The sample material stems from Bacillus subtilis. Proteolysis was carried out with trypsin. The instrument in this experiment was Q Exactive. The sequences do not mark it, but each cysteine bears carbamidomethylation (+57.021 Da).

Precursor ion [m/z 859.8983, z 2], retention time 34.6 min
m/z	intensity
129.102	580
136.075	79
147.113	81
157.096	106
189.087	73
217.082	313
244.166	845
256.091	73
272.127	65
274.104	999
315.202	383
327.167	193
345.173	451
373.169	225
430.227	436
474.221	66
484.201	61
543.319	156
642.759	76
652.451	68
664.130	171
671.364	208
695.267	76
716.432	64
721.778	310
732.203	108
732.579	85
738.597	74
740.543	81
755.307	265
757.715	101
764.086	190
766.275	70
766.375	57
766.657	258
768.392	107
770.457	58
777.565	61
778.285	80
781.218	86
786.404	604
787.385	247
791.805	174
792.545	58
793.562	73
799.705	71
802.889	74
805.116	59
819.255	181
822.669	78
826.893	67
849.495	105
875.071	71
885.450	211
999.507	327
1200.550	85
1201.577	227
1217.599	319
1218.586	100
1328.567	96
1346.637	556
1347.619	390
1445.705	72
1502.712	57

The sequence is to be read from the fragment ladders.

The neutral mass is 1717.782 Da for the 2+ precursor at m/z 859.8983.

y-ion series, C-terminus onward, starting at 19.018 (water plus a proton):
y1 147.113: +128.095 = K
y2 244.166: +97.053 = P
y3 315.202: +71.036 = A
y4 430.227: +115.025 = D
y5 543.319: +113.092 = L/I
y6 671.364: +128.045 = Q
y7 786.404: +115.040 = D
y9 999.507: +213.103 = a mass that would fit G + R, or N + V
y 1346.637: +347.130 = residues not identified by this step
y 1445.705: +99.068 = V
y 1502.712: +57.007 = G
MH+ minus the last y ion: 216.08 = a mass that would fit D + T, or E + S

b series, read from the N-terminus, beginning at a proton (1.007):
b2 217.082: +216.075 = a mass that would fit D + T, or E + S
b3 274.104: +57.022 = G
b4 373.169: +99.065 = V

What the steps support is [216.075]GV[347.130][213.103]DQLDAPK; they leave the rest open. I and L are not distinguished.

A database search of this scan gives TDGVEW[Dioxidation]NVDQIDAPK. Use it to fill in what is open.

216.075 = TD (calculated 216.075)
347.130 = EW[Dioxidation] (calculated 347.112)
213.103 = NV (calculated 213.111)
Total: 1717.780 Da calculated, 1717.782 Da from the precursor.

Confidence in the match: probable
Peak assignments: {"274.104": "b3+", "244.166": "y2+", "786.404": "y7+", "129.102": "y1-H2O+", "1346.637": "y11+", "430.227": "y4+", "315.202": "y3+", "999.507": "y9+", "1217.599": "y10+", "217.082": "b2+", "373.169": "b4+", "885.450": "y8+", "671.364": "y6+", "543.319": "y5+", "768.392": "y7-H2O+", "157.096": "int(GV)", "1200.550": "y10-NH3+", "147.113": "y1+", "189.087": "a2+", "256.091": "b3-H2O+", "1445.705": "y12+", "272.127": "int(DGV)", "484.201": "b5-H2O+", "1502.712": "y13+"}